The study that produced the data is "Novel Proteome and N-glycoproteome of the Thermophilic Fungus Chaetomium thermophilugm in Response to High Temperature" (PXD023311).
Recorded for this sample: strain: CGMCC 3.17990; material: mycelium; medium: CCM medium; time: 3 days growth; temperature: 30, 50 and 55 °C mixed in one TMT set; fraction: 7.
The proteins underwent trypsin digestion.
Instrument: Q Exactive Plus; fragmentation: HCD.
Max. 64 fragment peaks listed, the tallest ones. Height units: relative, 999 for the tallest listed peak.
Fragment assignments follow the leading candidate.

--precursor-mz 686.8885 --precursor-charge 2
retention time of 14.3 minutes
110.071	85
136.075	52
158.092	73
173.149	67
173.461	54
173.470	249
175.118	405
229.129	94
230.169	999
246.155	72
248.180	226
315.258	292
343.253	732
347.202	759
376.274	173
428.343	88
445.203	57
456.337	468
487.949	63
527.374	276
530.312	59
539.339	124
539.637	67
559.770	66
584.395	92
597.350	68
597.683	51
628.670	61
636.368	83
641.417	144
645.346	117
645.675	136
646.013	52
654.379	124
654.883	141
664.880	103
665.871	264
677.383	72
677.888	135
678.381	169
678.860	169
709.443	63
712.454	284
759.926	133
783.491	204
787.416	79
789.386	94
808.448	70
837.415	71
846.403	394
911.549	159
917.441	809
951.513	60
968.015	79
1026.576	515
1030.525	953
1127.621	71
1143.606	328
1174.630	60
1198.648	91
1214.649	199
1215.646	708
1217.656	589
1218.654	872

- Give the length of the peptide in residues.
  Residue count: 12.

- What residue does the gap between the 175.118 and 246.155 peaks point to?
  Spacing 71.037 -> alanine (A), residue mass 71.037.

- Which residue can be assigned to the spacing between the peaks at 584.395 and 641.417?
  The spacing of 57.022 matches glycine (G), whose residue mass is 57.021.

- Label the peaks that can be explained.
  175.118: y1 +R, 246.155: y2 +A, 347.202: y3 +T, 789.386: y8, 846.403: y9 +G, 917.441: y10 +A, 1030.525: y11 +I, 343.253: b1 +(tmt)-L, 456.337: b2 +I, 527.374: b3 +A, 584.395: b4 +G, 641.417: b5 +G, 712.454: b6 +A, 783.491: b7 +A, 911.549: b8 +Q, 1026.576: b9 +N(deam), 1127.621: b10 +T, 158.092: y1-NH3, 229.129: y2-NH3, 445.203: y4-NH3, 315.258: a1, 428.343: a2, 677.888: p-H2O²⁺, 678.381: p-NH3²⁺, 230.169: cleaved tag

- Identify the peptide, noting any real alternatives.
  (tmt)-LIAGGAAQN(deam)TAR [99%]

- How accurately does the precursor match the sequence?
  The m/z should be 686.8909 in theory, so the error is -3.5 ppm.

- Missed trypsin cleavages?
  It has none.